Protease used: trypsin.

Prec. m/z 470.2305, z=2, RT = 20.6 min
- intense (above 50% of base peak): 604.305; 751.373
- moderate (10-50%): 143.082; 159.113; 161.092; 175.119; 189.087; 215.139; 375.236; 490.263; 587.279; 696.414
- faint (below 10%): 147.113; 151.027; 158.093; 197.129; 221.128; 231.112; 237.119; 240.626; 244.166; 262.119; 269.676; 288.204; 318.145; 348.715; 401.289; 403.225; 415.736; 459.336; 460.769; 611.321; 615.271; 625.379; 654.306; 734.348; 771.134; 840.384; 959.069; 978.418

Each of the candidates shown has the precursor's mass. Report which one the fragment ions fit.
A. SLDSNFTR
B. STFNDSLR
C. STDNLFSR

The answer is B.

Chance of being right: 99%
Fragment assignments:
* 175.12 = y1
* 288.20 = y2
* 375.24 = y3
* 490.26 = y4
* 604.31 = y5
* 751.37 = y6
* 189.09 = b2
* 158.09 = y1-NH3
* 237.12 = y4-NH3++
* 587.28 = y5-NH3
* 734.35 = y6-NH3
* 318.15 = b3-H2O
* 161.09 = a2
* 262.12 = internal-FN